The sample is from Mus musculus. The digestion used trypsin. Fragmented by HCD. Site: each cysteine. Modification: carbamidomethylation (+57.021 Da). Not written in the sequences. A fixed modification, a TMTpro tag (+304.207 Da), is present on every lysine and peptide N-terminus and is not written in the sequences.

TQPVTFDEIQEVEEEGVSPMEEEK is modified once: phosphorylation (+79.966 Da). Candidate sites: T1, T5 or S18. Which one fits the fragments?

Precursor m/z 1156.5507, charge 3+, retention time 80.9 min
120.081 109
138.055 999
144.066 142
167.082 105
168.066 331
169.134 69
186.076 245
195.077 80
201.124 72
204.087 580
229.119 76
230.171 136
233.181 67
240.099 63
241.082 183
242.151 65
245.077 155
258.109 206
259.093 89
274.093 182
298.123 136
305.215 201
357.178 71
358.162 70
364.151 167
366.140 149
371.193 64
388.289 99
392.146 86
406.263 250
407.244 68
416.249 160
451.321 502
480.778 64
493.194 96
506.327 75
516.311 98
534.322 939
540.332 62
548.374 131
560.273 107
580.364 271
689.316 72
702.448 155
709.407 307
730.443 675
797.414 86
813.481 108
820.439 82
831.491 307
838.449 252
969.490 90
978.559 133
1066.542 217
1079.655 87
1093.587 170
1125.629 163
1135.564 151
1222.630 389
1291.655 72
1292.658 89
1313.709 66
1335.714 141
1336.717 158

site: S18 | peptide: TQPVTFDEIQEVEEEGVS(+79.97)PMEEEK. The evidence from b5 at 831.491, b7 at 1093.587 and b8 at 1222.630 fits S18 and not T5. The signal assigned to b2 at 534.322, b4 at 730.443 and b8 at 1222.630 is compatible with S18 and not with T1.

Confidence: firm, 99%
Fragment matches: 120.081 imm(F), 201.124 internal VT, 229.119 internal EV, 240.099 internal QE-H2O, 241.082 internal EE-H2O, 242.151 internal IQ, 245.077 internal DE, 258.109 internal QE, 259.093 internal EE, 305.215 intact tag, 357.178 internal QEV, 358.162 internal DEI, 364.151 internal TFD, 371.193 internal EIQ, 392.146 internal FDE, 406.263 b1, 451.321 y1, 493.194 internal TFDE, 506.327 a2, 516.311 b2-H2O, 534.322 b2, 560.273 internal PVTFD, 580.364 y2, 689.316 internal PVTFDE, 702.448 a4, 709.407 y3, 730.443 b4, 813.481 b5-H2O, 820.439 y4-H2O, 831.491 b5, 838.449 y4, 969.490 y5, 978.559 b6, 1066.542 y6, 1093.587 b7, 1135.564 y7-H3PO4, 1222.630 b8, 1291.655 y9-H3PO4, 1292.658 y9-H3PO4 iso1, 1335.714 b9, 1336.717 b9 iso1